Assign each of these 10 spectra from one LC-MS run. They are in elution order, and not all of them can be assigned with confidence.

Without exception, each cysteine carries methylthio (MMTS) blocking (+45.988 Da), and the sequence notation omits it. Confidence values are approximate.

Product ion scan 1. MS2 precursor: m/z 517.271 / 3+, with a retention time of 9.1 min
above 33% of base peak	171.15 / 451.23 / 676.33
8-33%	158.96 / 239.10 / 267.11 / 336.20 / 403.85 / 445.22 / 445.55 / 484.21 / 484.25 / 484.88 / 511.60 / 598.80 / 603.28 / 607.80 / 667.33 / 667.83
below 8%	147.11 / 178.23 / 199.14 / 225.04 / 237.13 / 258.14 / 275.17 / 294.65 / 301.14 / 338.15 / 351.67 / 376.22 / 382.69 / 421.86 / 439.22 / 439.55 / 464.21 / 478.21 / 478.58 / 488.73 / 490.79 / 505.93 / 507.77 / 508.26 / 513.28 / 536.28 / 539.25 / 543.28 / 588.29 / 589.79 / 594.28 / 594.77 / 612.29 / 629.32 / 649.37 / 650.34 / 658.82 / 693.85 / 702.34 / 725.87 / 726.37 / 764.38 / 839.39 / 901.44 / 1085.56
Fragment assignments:
  451.23 y7²⁺
  676.33 y11²⁺
  171.15 a2
  607.80 y10²⁺
  484.25 y12³⁺
  667.83 y11-NH3²⁺
  667.33 y11-H2O²⁺
  336.20 b3
  598.80 y10-H2O²⁺
  511.60 p-NH3³⁺
  267.11 internal HE
  199.14 b2
  147.11 y1
  726.37 y12²⁺ M+1
  725.87 y12²⁺
  376.22 y3
  513.28 y4
  543.28 y9²⁺
  382.69 y6²⁺
  764.38 y6
  650.34 y5
  507.77 y8²⁺
  275.17 y2
  901.44 y7
  1085.56 y9
  258.14 y2-NH3
  237.13 internal VH
  629.32 b11-H2O²⁺
  649.37 b6
  338.15 internal HEA
  536.28 b5
Best candidate: VVHEALHNHHTQK
Match confidence: confident

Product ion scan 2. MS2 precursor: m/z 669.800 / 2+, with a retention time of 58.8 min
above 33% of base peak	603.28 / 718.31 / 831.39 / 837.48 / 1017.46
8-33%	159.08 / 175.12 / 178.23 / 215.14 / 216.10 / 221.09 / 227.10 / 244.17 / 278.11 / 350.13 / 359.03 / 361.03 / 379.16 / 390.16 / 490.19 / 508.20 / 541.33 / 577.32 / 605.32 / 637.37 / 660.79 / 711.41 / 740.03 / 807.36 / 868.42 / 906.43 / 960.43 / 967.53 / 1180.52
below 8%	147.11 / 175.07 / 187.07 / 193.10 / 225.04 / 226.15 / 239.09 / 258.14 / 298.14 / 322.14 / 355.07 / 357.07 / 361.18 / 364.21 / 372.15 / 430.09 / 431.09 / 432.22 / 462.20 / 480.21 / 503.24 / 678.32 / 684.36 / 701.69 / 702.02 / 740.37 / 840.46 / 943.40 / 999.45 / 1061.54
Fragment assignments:
  718.31 y7
  1017.46 y10
  831.39 y8
  603.28 y6
  960.43 y9
  660.79 p-H2O²⁺
  350.13 internal YGE
  508.20 b5
  175.12 y1
  221.09 internal GY
  490.19 b5-H2O
  379.16 b4
  1180.52 y11
  278.11 internal GYG
  159.08 b2
  322.14 b3
  193.10 internal GY-CO
  372.15 internal NAGE
  999.45 y10-H2O
  361.18 y3
  480.21 a5
  432.22 y4
  187.07 internal GE
Best candidate: TGYGEIN[Deamidated]GNAGER
Match confidence: confident

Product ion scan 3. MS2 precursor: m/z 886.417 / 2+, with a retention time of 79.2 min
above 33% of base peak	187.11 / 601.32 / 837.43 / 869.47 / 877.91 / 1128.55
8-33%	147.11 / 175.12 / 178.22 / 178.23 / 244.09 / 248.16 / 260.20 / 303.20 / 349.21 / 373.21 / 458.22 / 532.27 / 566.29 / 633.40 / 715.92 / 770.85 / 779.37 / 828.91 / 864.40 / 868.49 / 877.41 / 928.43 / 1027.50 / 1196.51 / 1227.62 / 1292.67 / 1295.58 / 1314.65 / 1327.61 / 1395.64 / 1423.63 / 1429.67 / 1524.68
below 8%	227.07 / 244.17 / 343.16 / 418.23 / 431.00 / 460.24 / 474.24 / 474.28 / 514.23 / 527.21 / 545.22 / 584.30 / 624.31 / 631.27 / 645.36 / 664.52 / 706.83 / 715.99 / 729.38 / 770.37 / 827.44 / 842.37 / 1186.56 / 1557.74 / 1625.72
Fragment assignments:
  1128.55 y10
  877.91 p-NH3²⁺
  187.11 a2
  248.16 y2
  1429.67 y13
  1196.51 b11
  1423.63 b13
  1227.62 y11
  1295.58 b12
  877.41 p-H2O²⁺
  147.11 y1
  928.43 y8
  828.91 y15²⁺
  779.37 y14²⁺
  1314.65 y12
  244.09 internal QD
  349.21 y3
  1524.68 b14
  1395.64 a13
  1027.50 y9
  770.85 y14-NH3²⁺
  460.24 y4-NH3
  545.22 b5
  1625.72 b15
  1557.74 y14
  770.37 y14-H2O²⁺
  527.21 b5-H2O
  706.83 y13-NH3²⁺
  343.16 b3
Best candidate: DVQDSVTVSNEVQTTK + a sodium ion in place of a proton (+21.982 Da) (site open)
Match confidence: probable

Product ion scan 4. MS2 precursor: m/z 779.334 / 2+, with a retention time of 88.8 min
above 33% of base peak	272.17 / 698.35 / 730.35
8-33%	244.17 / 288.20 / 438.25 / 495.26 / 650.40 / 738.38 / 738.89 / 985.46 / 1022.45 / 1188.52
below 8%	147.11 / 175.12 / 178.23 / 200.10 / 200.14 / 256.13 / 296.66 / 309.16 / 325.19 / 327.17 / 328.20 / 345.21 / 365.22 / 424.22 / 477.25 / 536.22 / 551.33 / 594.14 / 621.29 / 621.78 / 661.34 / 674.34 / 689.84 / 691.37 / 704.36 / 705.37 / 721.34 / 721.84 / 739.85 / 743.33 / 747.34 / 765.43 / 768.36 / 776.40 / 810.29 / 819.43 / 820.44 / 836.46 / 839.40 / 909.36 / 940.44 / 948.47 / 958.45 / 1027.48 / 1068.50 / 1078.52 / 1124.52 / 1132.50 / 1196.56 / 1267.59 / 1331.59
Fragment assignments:
  730.35 p-H3PO4²⁺
  272.17 y2
  438.25 y4-H3PO4
  1022.45 b9
  985.46 y9-H3PO4
  650.40 y6-H3PO4
  1188.52 b11-H3PO4
  536.22 y4
  175.12 y1
  810.29 b7
  1331.59 y12-H3PO4
  836.46 y8-H3PO4
  765.43 y7-H3PO4
  1132.50 y10-H3PO4
  747.34 p-CH4SO²⁺
  958.45 b9-CH4SO
  328.20 b3
  909.36 b8
  551.33 y5-H3PO4
  200.14 b2
  200.10 internal AQ
Best candidate: KAQM[Oxidation]CADVLPS[Phospho]PR
Match confidence: confident

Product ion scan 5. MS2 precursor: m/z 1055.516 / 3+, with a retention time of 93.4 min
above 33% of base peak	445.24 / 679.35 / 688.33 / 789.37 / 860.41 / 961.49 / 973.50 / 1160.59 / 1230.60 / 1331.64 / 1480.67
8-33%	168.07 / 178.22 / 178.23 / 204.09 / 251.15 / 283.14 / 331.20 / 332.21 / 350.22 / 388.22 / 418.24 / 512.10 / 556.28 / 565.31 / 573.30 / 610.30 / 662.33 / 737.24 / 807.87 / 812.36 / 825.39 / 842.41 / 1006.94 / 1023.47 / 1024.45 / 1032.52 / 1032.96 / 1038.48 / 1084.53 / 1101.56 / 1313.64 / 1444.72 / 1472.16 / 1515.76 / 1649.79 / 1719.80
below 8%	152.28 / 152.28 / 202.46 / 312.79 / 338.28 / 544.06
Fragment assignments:
  860.41 y9
  679.35 b6
  789.37 y8
  1331.64 y13
  1230.60 y12
  973.50 y10
  961.49 b9
  688.33 y7
  1160.59 b11
  445.24 y5
  556.28 y6-NH3
  388.22 y4
  350.22 b3
  1032.52 b10
  1444.72 y14
  1719.80 b17
  1515.76 y15
  1101.56 y11
  610.30 internal PGQAQQ
  573.30 y6
  565.31 b5
  331.20 y3
  283.14 internal PGQ
  1313.64 y13-H2O
  1084.53 y11-NH3
  251.15 b2
  662.33 b6-NH3
  842.41 y9-H2O
  1023.47 b20-NH3²⁺
  332.21 b3-H2O
Best candidate: HLVTNNPGQAQQSDSAAITEQLATDQGGPSK isolated at M+1
Match confidence: confident

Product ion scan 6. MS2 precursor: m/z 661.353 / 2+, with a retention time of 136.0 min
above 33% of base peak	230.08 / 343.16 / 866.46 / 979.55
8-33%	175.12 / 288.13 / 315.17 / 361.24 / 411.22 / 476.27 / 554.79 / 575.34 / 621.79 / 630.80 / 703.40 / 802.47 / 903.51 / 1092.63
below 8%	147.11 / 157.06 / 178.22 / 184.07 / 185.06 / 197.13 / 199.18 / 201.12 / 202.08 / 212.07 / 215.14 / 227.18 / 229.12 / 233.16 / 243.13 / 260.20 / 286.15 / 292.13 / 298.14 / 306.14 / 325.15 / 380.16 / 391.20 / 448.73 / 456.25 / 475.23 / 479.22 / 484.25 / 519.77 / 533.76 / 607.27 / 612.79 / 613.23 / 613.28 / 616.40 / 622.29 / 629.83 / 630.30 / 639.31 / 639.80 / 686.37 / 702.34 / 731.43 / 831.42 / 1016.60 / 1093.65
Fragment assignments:
  866.46 y7
  230.08 b2
  343.16 b3
  979.55 y8
  575.34 y5
  315.17 a3
  1092.63 y9
  476.27 y4
  703.40 y6
  361.24 y3
  292.13 internal YQ
  325.15 b3-H2O
  260.20 y2
  147.11 y1
  391.20 internal YQV
  199.18 internal LI-CO
  686.37 y6-NH3
  456.25 b4
  215.14 internal TL
  227.18 internal LI
  202.08 a2
  197.13 internal TL-H2O
  212.07 b2-H2O
Best candidate: N[Deamidated]NLIYQVDTLK
Match confidence: possible
Close rivals: NN[Deamidated]LIYQVDTLK [possible]
The peaks do not settle the modification site.

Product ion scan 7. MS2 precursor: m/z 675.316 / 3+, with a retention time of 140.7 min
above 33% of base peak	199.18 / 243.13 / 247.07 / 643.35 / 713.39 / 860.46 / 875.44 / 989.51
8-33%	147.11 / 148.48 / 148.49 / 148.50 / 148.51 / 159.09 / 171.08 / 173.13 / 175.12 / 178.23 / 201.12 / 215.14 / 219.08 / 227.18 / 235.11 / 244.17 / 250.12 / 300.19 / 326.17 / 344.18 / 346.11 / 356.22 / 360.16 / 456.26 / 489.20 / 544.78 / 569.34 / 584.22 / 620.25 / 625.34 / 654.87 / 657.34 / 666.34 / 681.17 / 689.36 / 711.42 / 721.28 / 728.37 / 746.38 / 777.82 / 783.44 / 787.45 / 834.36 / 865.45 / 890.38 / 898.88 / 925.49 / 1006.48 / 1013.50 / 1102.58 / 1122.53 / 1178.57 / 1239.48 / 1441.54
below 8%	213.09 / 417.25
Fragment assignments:
  199.18 a2
  898.88 y14²⁺
  777.82 y12²⁺
  227.18 b2
  721.28 y11²⁺
  1441.54 y11
  834.36 y13²⁺
  356.22 b3
  159.09 immonium W
  147.11 y1
  890.38 y14-NH3²⁺
  1239.48 y9
  620.25 y9²⁺
  417.25 y3
Best candidate: LIEIISDCNWEEDRNK isolated at M+1
Match confidence: probable

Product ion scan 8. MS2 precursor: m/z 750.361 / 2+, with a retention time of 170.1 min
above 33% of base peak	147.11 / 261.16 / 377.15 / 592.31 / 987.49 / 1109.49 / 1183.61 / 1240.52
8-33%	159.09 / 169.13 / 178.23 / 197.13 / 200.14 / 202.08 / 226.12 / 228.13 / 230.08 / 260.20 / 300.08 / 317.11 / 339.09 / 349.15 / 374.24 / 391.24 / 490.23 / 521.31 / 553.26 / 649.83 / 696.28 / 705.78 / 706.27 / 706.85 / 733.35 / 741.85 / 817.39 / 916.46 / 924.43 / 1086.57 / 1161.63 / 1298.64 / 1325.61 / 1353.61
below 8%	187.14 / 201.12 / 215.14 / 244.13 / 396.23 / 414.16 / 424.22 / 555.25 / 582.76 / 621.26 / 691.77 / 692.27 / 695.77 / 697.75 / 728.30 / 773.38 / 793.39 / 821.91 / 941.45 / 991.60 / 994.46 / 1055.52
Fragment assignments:
  592.31 y11²⁺
  1109.49 b11
  1183.61 y11
  147.11 y1
  1240.52 b12
  987.49 y9
  1353.61 b13
  817.39 y7
  317.11 b3
  1325.61 a13
  230.08 internal ND
  391.24 y3
  202.08 b2
  260.20 y2
  916.46 y8
  649.83 y12²⁺
  1086.57 y10
  1298.64 y12
  169.13 internal PV-CO
  741.85 p-NH3²⁺
  197.13 internal PV
  300.08 b3-NH3
  706.85 y13²⁺
  414.16 b4
Best candidate: SNDPVAVAFADMLK, carrying a sodium ion in place of a proton (+21.982 Da) at an undetermined site
Match confidence: probable

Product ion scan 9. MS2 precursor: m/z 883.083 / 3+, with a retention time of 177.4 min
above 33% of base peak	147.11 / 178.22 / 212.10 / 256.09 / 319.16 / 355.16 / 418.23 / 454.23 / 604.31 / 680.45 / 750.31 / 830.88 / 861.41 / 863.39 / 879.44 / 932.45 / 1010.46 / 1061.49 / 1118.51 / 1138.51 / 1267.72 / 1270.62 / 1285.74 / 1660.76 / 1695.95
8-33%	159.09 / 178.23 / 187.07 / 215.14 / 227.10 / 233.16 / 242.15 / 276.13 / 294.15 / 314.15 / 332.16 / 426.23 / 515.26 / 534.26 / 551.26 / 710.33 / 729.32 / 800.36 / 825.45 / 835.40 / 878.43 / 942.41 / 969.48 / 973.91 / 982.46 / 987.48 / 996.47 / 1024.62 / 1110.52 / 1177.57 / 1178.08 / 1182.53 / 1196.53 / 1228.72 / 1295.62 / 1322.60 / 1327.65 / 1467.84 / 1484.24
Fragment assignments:
  355.16 internal PEQ
  861.41 y8
  1118.51 y11
  454.23 internal PEQV
  830.88 y17²⁺
  319.16 y3
  932.45 y9
  604.31 y5
  212.10 internal GPG
  1660.76 y17
  1061.49 y10
  147.11 y1
  418.23 y4
  256.09 b3-H2O
  710.33 y14²⁺
  159.09 immonium W
  534.26 b5
  1322.60 y13
  987.48 b9
  294.15 y5-NH3²⁺
Best candidate: N[Deamidated]GTLFPEQVPSGPGFGEAGAEWVGDK
Match confidence: likely

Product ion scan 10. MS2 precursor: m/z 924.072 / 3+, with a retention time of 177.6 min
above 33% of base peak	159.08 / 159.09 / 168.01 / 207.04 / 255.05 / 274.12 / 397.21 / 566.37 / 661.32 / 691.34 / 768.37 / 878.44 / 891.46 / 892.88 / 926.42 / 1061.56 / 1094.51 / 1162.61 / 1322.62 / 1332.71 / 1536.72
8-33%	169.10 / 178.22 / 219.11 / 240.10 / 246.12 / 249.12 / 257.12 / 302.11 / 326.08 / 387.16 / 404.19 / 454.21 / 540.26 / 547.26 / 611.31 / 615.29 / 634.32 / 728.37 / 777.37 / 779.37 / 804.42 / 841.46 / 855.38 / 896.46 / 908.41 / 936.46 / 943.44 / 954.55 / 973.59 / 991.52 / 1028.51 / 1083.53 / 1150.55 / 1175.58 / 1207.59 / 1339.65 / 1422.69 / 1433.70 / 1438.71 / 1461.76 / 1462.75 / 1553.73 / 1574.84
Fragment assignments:
  255.05 y2
  926.42 b8-NH3
  159.09 immonium W
  1094.51 b10-NH3
  1322.62 b12-NH3
  168.01 y1
  397.21 internal PALD
  1536.72 b14-NH3
  661.32 b12-H2O²⁺
  768.37 b14-H2O²⁺
  943.44 b8
  257.12 b2
  240.10 b2-NH3
  611.31 internal PALDVD
  777.37 b14²⁺
  1339.65 b12
  1207.59 b11-NH3
  855.38 b7-NH3
  547.26 b10-H2O²⁺
  540.26 internal PFHSA
  1553.73 b14
  1438.71 b13
  387.16 b3-NH3
  404.19 b3
  326.08 y3
Best candidate: QQFPFHSAPALDVDWQNNTTFASC
Match confidence: probable

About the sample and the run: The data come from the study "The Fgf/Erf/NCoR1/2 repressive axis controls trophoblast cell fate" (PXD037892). The sample is from Mus musculus. Anti-FLAG M2 co-immunoprecipitation from nuclear extracts of Tbl1x-3xFlag trophoblast stem cells; on-bead trypsin/LysC digestion; nano RSLC coupled to Orbitrap Fusion Lumos or Q Exactive HF. Experimental condition: strain: TSGFP trophoblast stem cell line; material: trophoblast stem cells; genotype: Tbl1x-3xFlag overexpression; treatment: PD0325901; dose: 3 µM; extract: anti-FLAG co-immunoprecipitation of nuclear extract, on-bead digest; method: Orbitrap Fusion Lumos. enzyme=trypsin. The fragments were produced by HCD.